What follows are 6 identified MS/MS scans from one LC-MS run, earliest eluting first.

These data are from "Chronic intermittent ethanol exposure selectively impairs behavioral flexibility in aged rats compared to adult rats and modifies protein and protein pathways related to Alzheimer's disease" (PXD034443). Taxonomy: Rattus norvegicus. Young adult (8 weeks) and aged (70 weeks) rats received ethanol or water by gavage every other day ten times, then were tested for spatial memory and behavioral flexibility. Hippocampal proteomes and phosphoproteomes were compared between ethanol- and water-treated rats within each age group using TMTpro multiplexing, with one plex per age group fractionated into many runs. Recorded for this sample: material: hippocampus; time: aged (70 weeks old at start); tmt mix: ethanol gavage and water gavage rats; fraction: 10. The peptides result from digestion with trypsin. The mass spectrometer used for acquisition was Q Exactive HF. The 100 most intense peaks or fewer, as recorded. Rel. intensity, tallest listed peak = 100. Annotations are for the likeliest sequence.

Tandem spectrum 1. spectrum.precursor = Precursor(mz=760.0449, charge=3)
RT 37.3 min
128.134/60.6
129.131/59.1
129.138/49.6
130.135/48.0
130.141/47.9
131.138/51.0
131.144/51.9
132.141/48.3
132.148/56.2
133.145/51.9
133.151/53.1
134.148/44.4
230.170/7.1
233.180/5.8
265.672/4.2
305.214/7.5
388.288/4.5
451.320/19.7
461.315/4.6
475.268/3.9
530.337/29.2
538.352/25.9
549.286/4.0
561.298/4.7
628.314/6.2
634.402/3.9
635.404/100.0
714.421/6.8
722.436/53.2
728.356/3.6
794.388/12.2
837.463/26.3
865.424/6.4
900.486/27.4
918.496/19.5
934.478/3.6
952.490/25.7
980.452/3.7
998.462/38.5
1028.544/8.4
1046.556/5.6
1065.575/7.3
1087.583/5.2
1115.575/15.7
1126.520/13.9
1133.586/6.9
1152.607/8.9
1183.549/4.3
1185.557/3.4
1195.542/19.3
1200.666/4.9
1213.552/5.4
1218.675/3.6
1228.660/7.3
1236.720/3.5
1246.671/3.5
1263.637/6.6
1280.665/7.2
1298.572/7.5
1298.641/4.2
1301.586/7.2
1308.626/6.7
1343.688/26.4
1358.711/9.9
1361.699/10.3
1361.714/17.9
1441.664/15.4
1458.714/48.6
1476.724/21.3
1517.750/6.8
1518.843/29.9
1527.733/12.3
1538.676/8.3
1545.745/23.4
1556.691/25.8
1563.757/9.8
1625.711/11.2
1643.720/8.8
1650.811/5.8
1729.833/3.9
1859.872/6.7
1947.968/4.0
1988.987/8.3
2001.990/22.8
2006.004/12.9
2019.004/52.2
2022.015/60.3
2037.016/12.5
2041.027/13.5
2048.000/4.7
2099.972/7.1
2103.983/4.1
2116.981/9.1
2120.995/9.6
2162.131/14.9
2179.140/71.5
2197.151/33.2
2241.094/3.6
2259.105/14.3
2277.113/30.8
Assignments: y(3) at 635.404; tag reporter at 128.134; tag reporter at 129.131; tag reporter at 132.148; y(4) at 722.436; tag reporter at 133.151; tag reporter at 131.144; tag reporter at 133.145; tag reporter at 131.138; tag reporter at 129.138; b(11)-H3PO4 at 1458.714; tag reporter at 132.141; tag reporter at 130.135; tag reporter at 130.141; tag reporter at 134.148; b(6) at 998.462; b(2)-H3PO4 at 530.337; b(6)-H3PO4 at 900.486; b(10)-H3PO4 at 1343.688; y(5) at 837.463; y(2) at 538.352; b(11) at 1556.691; y(6) at 952.490; b(12)-H3PO4 at 1545.745; y(1) at 451.320; b(8)-H2O at 1195.542; b(8)-H3PO4 at 1115.575; b(10) at 1441.664; b(7) at 1126.520; b(4)-H2O at 794.388; b(12)-H2O at 1625.711; y(8) at 1152.607; b(12) at 1643.720; b(7)-H3PO4 at 1028.544; b(11)-H2O at 1538.676; tag ion at 305.214; b(9)-H3PO4 at 1228.660; y(7) at 1065.575; y(9) at 1280.665; b(4)-H3PO4 at 714.421; b(9)-H2O at 1308.626; y(9)-NH3 at 1263.637; b(5)-H2O at 865.424; b(2) at 628.314; y(13) at 1650.811; b(8) at 1213.552; b(1) at 461.315; b(2)-H3PO4²⁺ at 265.672; b(14)-H3PO4 at 1729.833; b(6)-H2O at 980.452; y(6)-H2O at 934.478; a(8) at 1185.557
Best candidate: [TMTpro]-RS[Phospho]PSADQSLDDSPSK[TMTpro]
How sure: near certain, 99%
Other contenders: none

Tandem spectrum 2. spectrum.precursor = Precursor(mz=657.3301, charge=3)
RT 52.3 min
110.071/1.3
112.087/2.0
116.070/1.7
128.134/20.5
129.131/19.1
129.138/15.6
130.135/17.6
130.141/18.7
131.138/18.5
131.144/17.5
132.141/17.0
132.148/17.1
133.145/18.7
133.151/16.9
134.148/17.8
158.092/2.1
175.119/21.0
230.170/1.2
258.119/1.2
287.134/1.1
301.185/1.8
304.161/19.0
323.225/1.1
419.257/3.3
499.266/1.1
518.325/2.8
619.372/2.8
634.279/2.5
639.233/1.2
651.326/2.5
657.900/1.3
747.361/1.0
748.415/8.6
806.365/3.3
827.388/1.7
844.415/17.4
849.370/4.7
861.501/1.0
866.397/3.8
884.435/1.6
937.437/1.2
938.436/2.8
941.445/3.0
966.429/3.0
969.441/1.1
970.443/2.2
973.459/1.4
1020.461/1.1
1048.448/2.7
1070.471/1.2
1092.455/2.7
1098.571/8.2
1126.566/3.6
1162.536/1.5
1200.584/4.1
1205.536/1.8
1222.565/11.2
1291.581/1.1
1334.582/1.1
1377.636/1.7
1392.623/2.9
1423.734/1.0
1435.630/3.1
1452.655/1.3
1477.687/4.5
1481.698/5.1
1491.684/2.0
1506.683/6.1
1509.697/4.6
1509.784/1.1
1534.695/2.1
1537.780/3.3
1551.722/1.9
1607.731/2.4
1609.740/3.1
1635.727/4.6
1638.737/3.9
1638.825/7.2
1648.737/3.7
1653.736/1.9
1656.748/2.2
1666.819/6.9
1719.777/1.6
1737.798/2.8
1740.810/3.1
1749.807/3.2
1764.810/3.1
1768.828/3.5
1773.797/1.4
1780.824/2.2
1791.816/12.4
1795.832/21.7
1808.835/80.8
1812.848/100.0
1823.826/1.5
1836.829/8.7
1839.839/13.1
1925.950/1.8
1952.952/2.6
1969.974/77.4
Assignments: parent at 1969.974; y(1) at 175.119; tag reporter at 128.134; tag reporter at 129.131; y(2) at 304.161; tag reporter at 130.141; tag reporter at 133.145; tag reporter at 131.138; tag reporter at 134.148; tag reporter at 130.135; tag reporter at 131.144; y(7) at 844.415; tag reporter at 132.148; tag reporter at 132.141; tag reporter at 133.151; tag reporter at 129.138; y(10) at 1222.565; b(4) at 748.415; a(7) at 1098.571; a(12) at 1638.825; b(12) at 1666.819; b(7) at 1126.566; b(1) at 419.257; b(11) at 1537.780; y(12)-NH3 at 1435.630; b(2) at 518.325; b(3) at 619.372; y(9)-NH3 at 1092.455; y(5) at 634.279; parent-H2O³⁺ at 651.326; y(13)-NH3 at 1534.695; y(1)-NH3 at 158.092; imm R-NH3 at 112.087; y(13) at 1551.722; y(10)-NH3 at 1205.536; y(7)-NH3 at 827.388; y(12) at 1452.655; y(2)-NH3 at 287.134; y(11)-NH3 at 1334.582; a(11) at 1509.784; b(10) at 1423.734; b(5) at 861.501; y(6) at 747.361
Best candidate: [TMTpro]-NVTELNEPLSNEER plus a sodium ion in place of a proton (+21.982 Da), site not determined
How sure: very likely, 90%
Other contenders: none

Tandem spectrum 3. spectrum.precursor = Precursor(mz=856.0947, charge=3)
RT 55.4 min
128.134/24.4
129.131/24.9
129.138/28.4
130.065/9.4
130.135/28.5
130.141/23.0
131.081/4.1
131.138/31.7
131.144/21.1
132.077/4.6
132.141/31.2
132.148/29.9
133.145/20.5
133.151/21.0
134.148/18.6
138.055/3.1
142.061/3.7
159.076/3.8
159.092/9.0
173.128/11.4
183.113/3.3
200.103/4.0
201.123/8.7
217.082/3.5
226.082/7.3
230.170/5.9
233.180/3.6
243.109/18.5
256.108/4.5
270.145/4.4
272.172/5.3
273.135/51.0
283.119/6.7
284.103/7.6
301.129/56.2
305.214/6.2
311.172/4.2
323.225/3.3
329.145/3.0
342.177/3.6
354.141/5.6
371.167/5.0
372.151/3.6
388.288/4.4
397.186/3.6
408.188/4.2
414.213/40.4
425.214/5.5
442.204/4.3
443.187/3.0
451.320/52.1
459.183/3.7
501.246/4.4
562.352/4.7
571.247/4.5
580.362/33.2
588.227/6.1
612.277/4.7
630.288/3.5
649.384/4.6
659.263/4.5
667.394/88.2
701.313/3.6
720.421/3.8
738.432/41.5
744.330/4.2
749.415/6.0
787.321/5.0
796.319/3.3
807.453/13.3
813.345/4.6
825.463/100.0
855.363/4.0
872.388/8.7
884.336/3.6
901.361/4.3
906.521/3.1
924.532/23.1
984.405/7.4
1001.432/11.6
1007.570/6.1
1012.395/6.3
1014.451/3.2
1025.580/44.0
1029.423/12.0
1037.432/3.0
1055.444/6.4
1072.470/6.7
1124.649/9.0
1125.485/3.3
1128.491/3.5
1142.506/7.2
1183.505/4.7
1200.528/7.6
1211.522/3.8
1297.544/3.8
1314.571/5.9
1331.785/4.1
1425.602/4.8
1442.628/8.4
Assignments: y(5) at 825.463; y(3) at 667.394; b(2) at 301.129; y(1) at 451.320; a(2) at 273.135; y(7) at 1025.580; y(4) at 738.432; b(3) at 414.213; y(2) at 580.362; tag reporter at 131.138; tag reporter at 132.141; tag reporter at 132.148; tag reporter at 130.135; tag reporter at 129.138; tag reporter at 129.131; tag reporter at 128.134; y(6) at 924.532; tag reporter at 130.141; tag reporter at 131.144; tag reporter at 133.151; tag reporter at 133.145; tag reporter at 134.148; int(NQ) at 243.109; y(5)-H2O at 807.453; b(8) at 1001.432; int(IS-CO) at 173.128; imm W at 159.092; y(8) at 1124.649; b(7) at 872.388; int(IS) at 201.123; b(12) at 1442.628; b(2)-NH3 at 284.103; b(10) at 1200.528; b(8)-NH3 at 984.405; b(2)-H2O at 283.119; b(9) at 1072.470; b(9)-NH3 at 1055.444; tag ion at 305.214; y(7)-H2O at 1007.570; b(11) at 1314.571; int(ENQ-H2O) at 354.141; int(QNQ) at 371.167; b(12)-NH3 at 1425.602; b(10)-NH3 at 1183.505; y(2)-H2O at 562.352; b(5)-H2O at 612.277; y(3)-H2O at 649.384; b(4) at 501.246; int(AQNQ) at 442.204; b(6) at 744.330; int(SA-CO) at 131.081; int(AQ) at 200.103; int(SA) at 159.076; y(4)-H2O at 720.421; b(11)-NH3 at 1297.544; int(SENQ) at 459.183; int(ENQ) at 372.151; b(3)-NH3 at 397.186; int(NQV) at 342.177; int(SE) at 217.082; b(5) at 630.288; int(IS-H2O) at 183.113; y(6)-H2O at 906.521; int(QEA) at 329.145; int(NQEA) at 443.187
Best candidate: NWISENQEAQNQVTVSASEK[TMTpro]
How sure: near certain, 99%
Other contenders: none

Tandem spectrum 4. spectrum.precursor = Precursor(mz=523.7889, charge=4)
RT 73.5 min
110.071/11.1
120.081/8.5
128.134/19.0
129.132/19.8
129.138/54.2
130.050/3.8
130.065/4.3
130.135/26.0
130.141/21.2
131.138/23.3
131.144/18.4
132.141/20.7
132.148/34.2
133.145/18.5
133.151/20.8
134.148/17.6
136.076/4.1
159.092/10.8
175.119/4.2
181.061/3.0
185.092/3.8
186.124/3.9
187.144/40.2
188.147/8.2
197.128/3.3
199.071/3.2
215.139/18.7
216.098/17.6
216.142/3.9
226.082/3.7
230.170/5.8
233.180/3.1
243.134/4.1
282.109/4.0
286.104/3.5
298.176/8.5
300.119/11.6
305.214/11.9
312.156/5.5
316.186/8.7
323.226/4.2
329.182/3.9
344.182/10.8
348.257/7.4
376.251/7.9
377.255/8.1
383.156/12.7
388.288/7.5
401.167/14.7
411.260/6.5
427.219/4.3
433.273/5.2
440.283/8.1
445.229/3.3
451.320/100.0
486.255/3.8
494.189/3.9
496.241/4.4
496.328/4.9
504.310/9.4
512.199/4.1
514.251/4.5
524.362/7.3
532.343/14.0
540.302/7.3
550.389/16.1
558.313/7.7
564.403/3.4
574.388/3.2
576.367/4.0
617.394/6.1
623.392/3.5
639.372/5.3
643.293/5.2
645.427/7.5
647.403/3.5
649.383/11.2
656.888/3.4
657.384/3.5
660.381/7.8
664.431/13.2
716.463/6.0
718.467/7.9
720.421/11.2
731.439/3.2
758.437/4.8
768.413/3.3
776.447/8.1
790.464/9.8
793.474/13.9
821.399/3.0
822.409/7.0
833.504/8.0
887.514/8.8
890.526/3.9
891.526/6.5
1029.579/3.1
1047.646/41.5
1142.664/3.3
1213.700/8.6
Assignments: y(1) at 451.320; tag reporter at 129.138; a(2) at 187.144; tag reporter at 132.148; tag reporter at 130.135; tag reporter at 131.138; tag reporter at 130.141; tag reporter at 133.151; tag reporter at 132.141; tag reporter at 129.132; tag reporter at 128.134; b(2) at 215.139; tag reporter at 133.145; tag reporter at 131.144; tag reporter at 134.148; y(2) at 550.389; int(PSDT) at 401.167; y(4) at 793.474; y(3) at 664.431; tag ion at 305.214; int(PSD) at 300.119; int(TLE) at 344.182; y(6)²⁺ at 504.310; b(3) at 316.186; b(3)-H2O at 298.176; a(2) isotope at 188.147; y(4)-NH3 at 776.447; b(5) at 558.313; b(5)-H2O at 540.302; b(4)-H2O at 411.260; b(6)-H2O at 639.372; int(PSDTIE) at 643.293; int(PSDTI) at 514.251; int(PSD-H2O) at 282.109; b(2) isotope at 216.142; y(3)-NH3 at 647.403; b(6) at 657.384; b(2)-H2O at 197.128; b(7)-H2O at 768.413
Best candidate: TITLEVEPSDTIENVK[TMTpro]
How sure: near certain, 99%
Other contenders: none

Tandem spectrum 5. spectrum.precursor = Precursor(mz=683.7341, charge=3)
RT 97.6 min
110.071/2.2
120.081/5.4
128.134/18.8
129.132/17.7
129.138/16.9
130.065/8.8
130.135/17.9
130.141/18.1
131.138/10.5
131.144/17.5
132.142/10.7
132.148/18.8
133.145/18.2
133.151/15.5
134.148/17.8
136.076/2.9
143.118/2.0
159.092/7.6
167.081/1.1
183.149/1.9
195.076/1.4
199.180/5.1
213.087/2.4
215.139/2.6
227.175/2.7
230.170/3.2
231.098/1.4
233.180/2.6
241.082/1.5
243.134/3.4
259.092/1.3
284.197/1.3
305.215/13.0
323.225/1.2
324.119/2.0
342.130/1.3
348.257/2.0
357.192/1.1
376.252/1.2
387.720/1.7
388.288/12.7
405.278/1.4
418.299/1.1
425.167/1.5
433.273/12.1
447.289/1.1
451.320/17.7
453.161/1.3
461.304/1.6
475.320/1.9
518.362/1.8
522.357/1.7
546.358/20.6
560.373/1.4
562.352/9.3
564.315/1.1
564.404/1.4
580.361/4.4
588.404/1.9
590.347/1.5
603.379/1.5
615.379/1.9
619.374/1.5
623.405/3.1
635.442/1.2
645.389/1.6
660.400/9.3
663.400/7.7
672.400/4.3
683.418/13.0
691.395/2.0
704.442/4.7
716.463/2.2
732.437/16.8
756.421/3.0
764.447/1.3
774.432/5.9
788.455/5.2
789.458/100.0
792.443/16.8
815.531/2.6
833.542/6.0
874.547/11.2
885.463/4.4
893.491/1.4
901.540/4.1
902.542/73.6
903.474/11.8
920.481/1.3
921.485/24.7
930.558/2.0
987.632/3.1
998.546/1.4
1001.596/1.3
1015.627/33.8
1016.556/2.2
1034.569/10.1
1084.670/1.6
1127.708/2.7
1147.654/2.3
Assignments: b(4) at 789.458; b(5) at 902.542; b(6) at 1015.627; y(5) at 921.485; b(2) at 546.358; tag reporter at 132.148; tag reporter at 128.134; tag reporter at 133.145; tag reporter at 130.141; tag reporter at 130.135; tag reporter at 134.148; tag reporter at 129.132; y(1) at 451.320; tag reporter at 131.144; tag reporter at 129.138; b(3) at 732.437; y(4) at 792.443; tag reporter at 133.151; tag ion at 305.215; b(1) at 433.273; y(5)-H2O at 903.474; a(5) at 874.547; tag reporter at 132.142; tag reporter at 131.138; y(6) at 1034.569; y(2)-H2O at 562.352; y(3) at 663.400; imm W at 159.092; y(4)-H2O at 774.432; int(LL-CO) at 199.180; a(3) at 704.442; y(2) at 580.361; int(IE) at 243.134; a(6) at 987.632; int(LL) at 227.175; int(IE-CO) at 215.139; int(ET[Dehydrated]) at 213.087; y(7) at 1147.654; y(6)-H2O at 1016.556; int(EET[Dehydrated]-H2O) at 324.119; a(2) at 518.362; y(4)-H2O²⁺ at 387.720; y(3)-H2O at 645.389; int(EE-H2O) at 241.082; int(EE-CO) at 231.098; int(ET[Dehydrated]-H2O) at 195.076; a(1) at 405.278; int(EE) at 259.092; int(GLL) at 284.197; int(EET[Dehydrated]) at 342.130; int(LWG) at 357.192
Best candidate: [TMTpro]-QLWGLLIEET[Dehydrated]EK[TMTpro]
How sure: very likely, 85%
Other contenders: none

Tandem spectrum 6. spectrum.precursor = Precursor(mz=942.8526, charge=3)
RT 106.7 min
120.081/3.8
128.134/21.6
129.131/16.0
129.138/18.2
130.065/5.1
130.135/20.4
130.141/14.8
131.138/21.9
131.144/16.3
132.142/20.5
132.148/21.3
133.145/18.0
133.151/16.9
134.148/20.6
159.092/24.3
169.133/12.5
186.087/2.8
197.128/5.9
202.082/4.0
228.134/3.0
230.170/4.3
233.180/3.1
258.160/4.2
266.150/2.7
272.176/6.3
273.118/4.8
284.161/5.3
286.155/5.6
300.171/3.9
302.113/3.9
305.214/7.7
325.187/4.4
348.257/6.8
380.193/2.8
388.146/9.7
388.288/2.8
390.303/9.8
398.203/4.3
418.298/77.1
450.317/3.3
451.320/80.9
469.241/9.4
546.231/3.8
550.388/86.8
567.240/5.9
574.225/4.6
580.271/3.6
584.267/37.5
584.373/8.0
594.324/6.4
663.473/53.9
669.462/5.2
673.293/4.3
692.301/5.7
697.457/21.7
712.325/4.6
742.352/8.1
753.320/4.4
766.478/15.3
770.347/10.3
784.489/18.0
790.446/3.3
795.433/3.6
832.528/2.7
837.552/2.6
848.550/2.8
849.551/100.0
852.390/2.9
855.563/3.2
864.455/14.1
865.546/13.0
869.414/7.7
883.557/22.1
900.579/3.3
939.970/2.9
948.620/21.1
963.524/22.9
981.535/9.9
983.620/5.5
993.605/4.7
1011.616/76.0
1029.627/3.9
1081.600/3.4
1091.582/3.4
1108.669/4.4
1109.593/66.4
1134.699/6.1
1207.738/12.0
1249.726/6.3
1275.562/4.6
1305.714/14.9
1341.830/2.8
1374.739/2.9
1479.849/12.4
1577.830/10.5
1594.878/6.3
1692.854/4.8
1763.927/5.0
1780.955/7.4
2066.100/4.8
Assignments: y(4) at 849.551; y(2) at 550.388; y(1) at 451.320; b(1) at 418.298; b(7)-H3PO4 at 1011.616; b(7) at 1109.593; y(3) at 663.473; int(PVSNAD) at 584.267; imm W at 159.092; b(6)-H2O at 963.524; b(6)-H3PO4 at 883.557; tag reporter at 131.138; b(4)-H3PO4 at 697.457; tag reporter at 128.134; tag reporter at 132.148; y(5) at 948.620; tag reporter at 134.148; tag reporter at 132.142; tag reporter at 130.135; tag reporter at 129.138; tag reporter at 133.145; b(5)-H3PO4 at 784.489; tag reporter at 133.151; tag reporter at 131.144; tag reporter at 129.131; b(9) at 1305.714; tag reporter at 130.141; b(5)-H2O at 864.455; int(PV-CO) at 169.133; b(12)-H3PO4 at 1479.849; b(9)-H3PO4 at 1207.738; b(12) at 1577.830; b(6) at 981.535; a(1) at 390.303; int(SNAD) at 388.146; int(PVSNA) at 469.241; b(3)-H3PO4 at 584.373; tag ion at 305.214; b(14)-H3PO4 at 1780.955; b(13)-H3PO4 at 1594.878; int(WL-CO) at 272.176; y(7) at 1249.726; y(6) at 1134.699; int(PV) at 197.128; int(PS[Phospho]LSVQ) at 692.301; int(WV) at 286.155; int(PVS) at 284.161; b(16)-H3PO4 at 2066.100; b(13) at 1692.854; int(SNA) at 273.118; b(8)-H3PO4 at 1108.669; int(VQP) at 325.187; int(PVSN) at 398.203; int(WV-CO) at 258.160; int(SN) at 202.082; int(WL) at 300.171; int(DW) at 302.113; b(4) at 795.433; b(7)-H2O at 1091.582; a(7) at 1081.600; int(VQ) at 228.134; b(10)-H2O at 1374.739; int(NA) at 186.087; y(4)-NH3 at 832.528; int(PVS-H2O) at 266.150
Best candidate: [TMTpro]-LPS[Phospho]LSVQPVSNADWVWLVK[TMTpro]
How sure: near certain, 98%
Other contenders: none